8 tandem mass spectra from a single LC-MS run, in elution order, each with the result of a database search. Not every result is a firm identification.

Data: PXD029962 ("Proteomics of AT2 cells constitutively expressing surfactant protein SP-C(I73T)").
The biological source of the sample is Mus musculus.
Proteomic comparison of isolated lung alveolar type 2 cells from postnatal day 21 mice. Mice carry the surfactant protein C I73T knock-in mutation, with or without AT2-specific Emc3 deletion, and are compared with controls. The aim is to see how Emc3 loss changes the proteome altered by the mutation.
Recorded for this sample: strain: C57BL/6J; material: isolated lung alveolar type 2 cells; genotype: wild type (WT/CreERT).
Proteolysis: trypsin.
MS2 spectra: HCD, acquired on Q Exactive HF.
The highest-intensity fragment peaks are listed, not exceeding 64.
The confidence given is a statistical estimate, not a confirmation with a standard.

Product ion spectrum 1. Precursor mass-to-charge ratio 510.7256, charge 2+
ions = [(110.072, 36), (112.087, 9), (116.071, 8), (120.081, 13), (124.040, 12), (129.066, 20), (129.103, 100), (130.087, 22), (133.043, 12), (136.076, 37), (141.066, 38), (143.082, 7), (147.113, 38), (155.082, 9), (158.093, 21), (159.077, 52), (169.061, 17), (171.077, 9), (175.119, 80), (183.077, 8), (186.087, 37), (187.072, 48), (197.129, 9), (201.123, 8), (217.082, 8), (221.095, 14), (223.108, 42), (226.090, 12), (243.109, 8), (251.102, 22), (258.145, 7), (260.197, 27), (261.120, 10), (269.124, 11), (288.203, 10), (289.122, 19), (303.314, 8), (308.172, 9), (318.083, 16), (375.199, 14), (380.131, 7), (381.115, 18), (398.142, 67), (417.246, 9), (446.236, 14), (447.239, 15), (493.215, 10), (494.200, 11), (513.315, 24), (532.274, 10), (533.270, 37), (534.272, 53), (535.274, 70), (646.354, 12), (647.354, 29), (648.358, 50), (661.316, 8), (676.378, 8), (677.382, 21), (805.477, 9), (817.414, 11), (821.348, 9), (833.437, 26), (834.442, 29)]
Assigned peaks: 175.12 = y1 +R, 288.20 = y2 +L, 417.25 = y3 +E, 532.27 = y4 +D, 661.32 = y5 +E, 821.35 = y6 +C[+57.0215], 158.09 = y1-NH3, 183.08 = b2-NH3, 112.09 = Imm-R-NH3, 133.04 = Imm-C(cam)
Proposed peptide: QAC[+57.0215]EDELR
Confidence in the match: high, 90%
Chemical formula: C39H65N13O17S; Species: Mus musculus; Precursor neutral mass: 1019.437 Da; Residues whose order the peaks leave open: Q1-A2
Looks chimeric with: GEGQLSAAER, 2+, precursor 509.25. Ions: 187.07 = b2, 375.20 = y3, 446.24 = y4, 533.27 = y5, 646.35 = y6

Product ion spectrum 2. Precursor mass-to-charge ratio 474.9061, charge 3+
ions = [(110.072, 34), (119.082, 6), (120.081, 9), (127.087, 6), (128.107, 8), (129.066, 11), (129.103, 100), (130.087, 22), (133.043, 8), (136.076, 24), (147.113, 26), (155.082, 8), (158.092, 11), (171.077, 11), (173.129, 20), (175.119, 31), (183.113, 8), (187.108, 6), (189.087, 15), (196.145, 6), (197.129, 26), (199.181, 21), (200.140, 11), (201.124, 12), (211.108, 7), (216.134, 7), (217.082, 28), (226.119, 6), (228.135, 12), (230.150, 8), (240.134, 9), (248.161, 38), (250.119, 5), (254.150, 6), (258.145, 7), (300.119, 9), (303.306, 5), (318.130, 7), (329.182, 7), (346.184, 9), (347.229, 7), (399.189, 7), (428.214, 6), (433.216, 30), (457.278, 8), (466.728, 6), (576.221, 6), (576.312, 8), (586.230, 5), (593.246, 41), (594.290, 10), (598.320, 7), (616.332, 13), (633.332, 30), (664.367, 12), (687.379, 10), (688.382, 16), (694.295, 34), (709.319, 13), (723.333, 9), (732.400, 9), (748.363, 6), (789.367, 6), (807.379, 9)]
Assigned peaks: 175.12 = y1 +R, 346.18 = y3 +NG, 433.22 = y4 +S, 593.25 = y5 +C[+57.0215], 694.30 = y6 +T, 807.38 = y7 +L, 200.14 = b2 +AK, 616.33 = b6, 158.09 = y1-NH3, 576.22 = y5-NH3, 789.37 = y7-H2O, 183.11 = b2-NH3, 399.19 = b4-NH3, 598.32 = b6-H2O, 300.12 = internal-SET-H2O, 318.13 = internal-SET, 133.04 = Imm-C(cam)
Proposed peptide: AKSETVLTC[+57.0215]SNGR
Confidence in the match: very high, 98%
Chemical formula: C56H99N19O22S; Species: Mus musculus; Precursor neutral mass: 1421.696 Da; Residues whose order the peaks leave open: A1-K2, S3-V6, N11-G12

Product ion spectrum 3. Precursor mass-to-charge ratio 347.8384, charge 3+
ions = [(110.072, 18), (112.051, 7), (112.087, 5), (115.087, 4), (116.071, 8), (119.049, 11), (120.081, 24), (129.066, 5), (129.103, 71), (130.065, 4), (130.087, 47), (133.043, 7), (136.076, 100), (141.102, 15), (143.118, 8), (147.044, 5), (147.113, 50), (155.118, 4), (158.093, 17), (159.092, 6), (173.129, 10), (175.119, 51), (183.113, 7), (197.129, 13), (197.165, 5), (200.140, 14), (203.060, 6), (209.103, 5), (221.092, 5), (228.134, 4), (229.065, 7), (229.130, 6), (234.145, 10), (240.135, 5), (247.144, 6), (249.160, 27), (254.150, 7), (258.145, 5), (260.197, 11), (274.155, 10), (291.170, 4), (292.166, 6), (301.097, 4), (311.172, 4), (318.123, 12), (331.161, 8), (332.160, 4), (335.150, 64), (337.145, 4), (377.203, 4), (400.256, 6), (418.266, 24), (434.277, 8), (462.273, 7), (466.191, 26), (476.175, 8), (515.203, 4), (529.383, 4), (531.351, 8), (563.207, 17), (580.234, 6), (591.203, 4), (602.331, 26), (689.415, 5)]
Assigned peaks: 175.12 = y1 +R, 335.15 = y2 +C[+57.0215], 466.19 = y3 +M, 580.23 = y4 +N, 292.17 = b2 +KY, 462.27 = b4 +GL, 158.09 = y1-NH3, 318.12 = y2-NH3, 563.21 = y4-NH3, 274.16 = b2-H2O, 332.16 = b3-NH3, 434.28 = a4, 112.09 = Imm-R-NH3, 133.04 = Imm-C(cam), 136.08 = Imm-Y
Proposed peptide: KYGLNMC[+57.0215]R
Confidence in the match: very high, 99%
Chemical formula: C43H72N14O12S2; Species: Mus musculus; Precursor neutral mass: 1040.493 Da; Residues whose order the peaks leave open: K1-Y2, G3-L4

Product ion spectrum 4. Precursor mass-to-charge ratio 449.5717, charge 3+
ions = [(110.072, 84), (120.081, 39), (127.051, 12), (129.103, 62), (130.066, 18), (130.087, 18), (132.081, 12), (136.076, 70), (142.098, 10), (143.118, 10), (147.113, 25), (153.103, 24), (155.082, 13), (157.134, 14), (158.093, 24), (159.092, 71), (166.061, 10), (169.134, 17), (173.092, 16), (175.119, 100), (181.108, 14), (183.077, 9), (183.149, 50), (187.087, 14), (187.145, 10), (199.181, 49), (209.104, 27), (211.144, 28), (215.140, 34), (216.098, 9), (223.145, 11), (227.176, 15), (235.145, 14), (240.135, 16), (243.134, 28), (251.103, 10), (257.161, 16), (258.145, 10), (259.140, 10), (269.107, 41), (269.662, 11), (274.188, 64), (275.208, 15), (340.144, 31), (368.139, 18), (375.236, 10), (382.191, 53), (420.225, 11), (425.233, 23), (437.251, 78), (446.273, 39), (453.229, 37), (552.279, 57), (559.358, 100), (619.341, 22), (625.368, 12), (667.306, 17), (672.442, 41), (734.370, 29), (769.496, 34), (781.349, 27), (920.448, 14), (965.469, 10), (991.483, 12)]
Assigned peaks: 147.11 = y1 +K, 275.21 = y2 +K, 619.34 = y5 +TNE, 734.37 = y6 +D, 920.45 = y7 +W, 991.48 = y8 +A, 227.18 = b2 +IL, 129.10 = y1-H2O, 130.09 = y1-NH3, 199.18 = a2, 159.09 = Imm-W
Proposed peptide: ILEAWDTNEKK
Confidence in the match: high, 90%
Chemical formula: C60H95N15O20; Species: Mus musculus; Precursor neutral mass: 1345.693 Da; Residues whose order the peaks leave open: T7-E9
Looks chimeric with: LMHAIGGDDYVR, 3+, precursor 449.56. Ions: 175.12 = y1, 274.19 = y2, 382.19 = b3, 437.25 = y3, 453.23 = b4, 552.28 = y4, 667.31 = y5, 781.35 = y7, 965.47 = y9

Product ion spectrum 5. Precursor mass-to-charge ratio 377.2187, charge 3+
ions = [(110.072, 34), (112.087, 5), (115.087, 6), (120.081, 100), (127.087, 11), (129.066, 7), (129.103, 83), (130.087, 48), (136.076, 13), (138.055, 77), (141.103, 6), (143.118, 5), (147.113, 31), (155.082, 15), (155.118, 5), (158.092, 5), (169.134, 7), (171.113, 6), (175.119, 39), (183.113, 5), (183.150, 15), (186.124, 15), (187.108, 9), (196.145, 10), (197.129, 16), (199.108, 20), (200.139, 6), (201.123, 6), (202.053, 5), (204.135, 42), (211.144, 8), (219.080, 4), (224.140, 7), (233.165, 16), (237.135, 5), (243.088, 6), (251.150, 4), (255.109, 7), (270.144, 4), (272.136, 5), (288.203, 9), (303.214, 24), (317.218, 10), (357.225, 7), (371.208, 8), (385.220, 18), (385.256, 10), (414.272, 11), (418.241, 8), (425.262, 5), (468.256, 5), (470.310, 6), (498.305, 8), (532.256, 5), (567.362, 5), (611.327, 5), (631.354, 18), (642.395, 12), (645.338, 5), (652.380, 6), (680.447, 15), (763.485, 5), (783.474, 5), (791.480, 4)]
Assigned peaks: 147.11 = y1 +K, 204.14 = y2 +G, 317.22 = y3 +L, 414.27 = y4 +P, 219.08 = b2 +AM[+15.9949], 129.10 = y1-H2O, 130.09 = y1-NH3, 186.12 = y2-H2O, 187.11 = y2-NH3, 155.08 = b2-CH4SO, 652.38 = b6-CH4SO, 112.09 = Imm-R-NH3
Proposed peptide: AM[+15.9949]LDRIPLGK
Confidence in the match: very high, 99%
Chemical formula: C49H88N14O14S; Species: Mus musculus; Precursor neutral mass: 1128.634 Da; Residues whose order the peaks leave open: A1-M2, L3-I6

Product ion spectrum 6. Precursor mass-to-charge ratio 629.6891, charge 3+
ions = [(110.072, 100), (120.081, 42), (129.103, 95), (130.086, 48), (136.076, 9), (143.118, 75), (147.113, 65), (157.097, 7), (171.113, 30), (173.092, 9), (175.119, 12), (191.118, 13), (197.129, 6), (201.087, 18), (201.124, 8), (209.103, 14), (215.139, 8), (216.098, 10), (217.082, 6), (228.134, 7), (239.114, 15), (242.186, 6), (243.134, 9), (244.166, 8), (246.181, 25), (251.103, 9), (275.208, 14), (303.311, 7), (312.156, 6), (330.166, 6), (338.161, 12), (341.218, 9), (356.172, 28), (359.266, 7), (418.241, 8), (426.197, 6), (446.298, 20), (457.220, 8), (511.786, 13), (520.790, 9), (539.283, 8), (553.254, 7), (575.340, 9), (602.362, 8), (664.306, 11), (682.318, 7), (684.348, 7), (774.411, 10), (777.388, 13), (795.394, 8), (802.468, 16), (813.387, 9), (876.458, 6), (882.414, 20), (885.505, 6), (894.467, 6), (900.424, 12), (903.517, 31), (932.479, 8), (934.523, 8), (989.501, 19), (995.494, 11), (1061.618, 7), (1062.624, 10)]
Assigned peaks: 147.11 = y1 +K, 275.21 = y2 +K, 1061.62 = y9, 171.11 = b2 +AV, 129.10 = y1-H2O, 130.09 = y1-NH3, 143.12 = a2, 312.16 = internal-SEL-H2O, 330.17 = internal-SEL, 1062.62 = y9 isotope
Proposed peptide: AVAELENVKSESELLKK
Confidence in the match: high, 90%
Chemical formula: C82H143N21O29; Species: Mus musculus; Precursor neutral mass: 1886.045 Da; Residues whose order the peaks leave open: A1-V2, A3-V8, K9-L15

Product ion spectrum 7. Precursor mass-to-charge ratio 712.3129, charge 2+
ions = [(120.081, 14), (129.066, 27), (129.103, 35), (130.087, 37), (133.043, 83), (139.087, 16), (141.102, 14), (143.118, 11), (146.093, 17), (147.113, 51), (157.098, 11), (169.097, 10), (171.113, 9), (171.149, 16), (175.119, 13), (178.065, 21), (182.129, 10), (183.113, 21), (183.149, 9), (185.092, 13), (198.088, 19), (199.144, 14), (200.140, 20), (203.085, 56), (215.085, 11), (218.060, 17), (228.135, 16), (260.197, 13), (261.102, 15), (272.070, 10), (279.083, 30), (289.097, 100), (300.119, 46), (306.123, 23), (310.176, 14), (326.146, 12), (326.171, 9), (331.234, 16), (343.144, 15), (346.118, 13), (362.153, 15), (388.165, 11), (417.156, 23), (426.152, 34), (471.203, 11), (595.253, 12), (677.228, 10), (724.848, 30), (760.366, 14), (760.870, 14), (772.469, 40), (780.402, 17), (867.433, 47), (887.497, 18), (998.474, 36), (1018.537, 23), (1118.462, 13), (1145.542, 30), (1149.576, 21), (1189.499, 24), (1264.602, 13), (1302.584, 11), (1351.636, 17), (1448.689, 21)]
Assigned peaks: 175.12 = y1 +R, 780.40 = y7, 867.43 = y8 +S, 998.47 = y9 +M, 1145.54 = y10 +F, 279.08 = b2 +M[+15.9949]M, 426.15 = b3 +F, 215.09 = b2-CH4SO, 362.15 = b3-CH4SO, 120.08 = Imm-F
Proposed peptide: M[+15.9949]MFMSSATAFQR
Confidence in the match: low, 50%
Other contenders: MM[+15.9949]FMSSATAFQR (very low, 35%)
Too few site-determining ions to place the modification firmly.
Species: Mus musculus; Precursor neutral mass: 1422.611 Da
Looks chimeric with: AGC[+57.0215]QVVAPSDMMDGRVEAIK, 3+, precursor 712.01. Ions: 129.07 = b2, 147.11 = y1, 260.20 = y2, 289.10 = b3, 331.23 = y3, 417.16 = b4, 772.47 = y7, 887.50 = y8, 1018.54 = y9, 1149.58 = y10, 1264.60 = y11, 1351.64 = y12, 1448.69 = y13

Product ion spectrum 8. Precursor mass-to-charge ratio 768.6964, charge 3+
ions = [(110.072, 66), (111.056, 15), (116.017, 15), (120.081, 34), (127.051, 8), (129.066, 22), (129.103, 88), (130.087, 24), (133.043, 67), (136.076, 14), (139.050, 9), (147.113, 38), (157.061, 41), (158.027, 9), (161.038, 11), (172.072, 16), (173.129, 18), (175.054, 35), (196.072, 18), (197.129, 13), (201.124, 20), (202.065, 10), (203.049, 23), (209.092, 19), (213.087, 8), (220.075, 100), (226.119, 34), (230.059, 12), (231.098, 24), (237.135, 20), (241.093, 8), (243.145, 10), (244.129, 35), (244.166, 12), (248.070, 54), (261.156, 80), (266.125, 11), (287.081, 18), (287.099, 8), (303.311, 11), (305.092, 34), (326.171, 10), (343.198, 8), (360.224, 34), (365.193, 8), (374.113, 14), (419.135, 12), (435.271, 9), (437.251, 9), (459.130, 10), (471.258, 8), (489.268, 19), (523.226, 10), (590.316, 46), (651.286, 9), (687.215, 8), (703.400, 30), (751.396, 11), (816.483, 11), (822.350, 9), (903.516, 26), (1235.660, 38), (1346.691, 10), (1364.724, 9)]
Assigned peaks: 147.11 = y1 +K, 261.16 = y2 +N, 360.22 = y3 +V, 489.27 = y4 +E, 590.32 = y5 +T, 703.40 = y6 +L, 816.48 = y7 +L, 903.52 = y8 +S, 1235.66 = y11 +GFQ, 248.07 = b2 +C[+57.0215]S, 305.09 = b3 +G, 419.14 = b4 +N, 129.10 = y1-H2O, 130.09 = y1-NH3, 243.15 = y2-H2O, 244.13 = y2-NH3, 343.20 = y3-NH3, 471.26 = y4-H2O, 1346.69 = y12-NH3, 230.06 = b2-H2O, 287.08 = b3-H2O, 459.13 = b5-NH3, 687.22 = b8-H2O, 133.04 = a1, 220.08 = a2, 172.07 = internal-GN, 173.13 = internal-SL-CO, 201.12 = internal-SL, 213.09 = internal-TE-H2O, 231.10 = internal-TE, 237.14 = internal-VH, 266.13 = internal-HQ, 287.10 = internal-GGGD, 365.19 = internal-VHQ, 110.07 = Imm-H, 120.08 = Imm-F
Proposed peptide: C[+57.0215]SGNGGGDVHQGFQSLLTEVNK
Confidence in the match: very high, 99%
Chemical formula: C95H150N30O35S; Precursor neutral mass: 2303.067 Da; Residues whose order the peaks leave open: C1-S2, G5-Q11, G12-Q14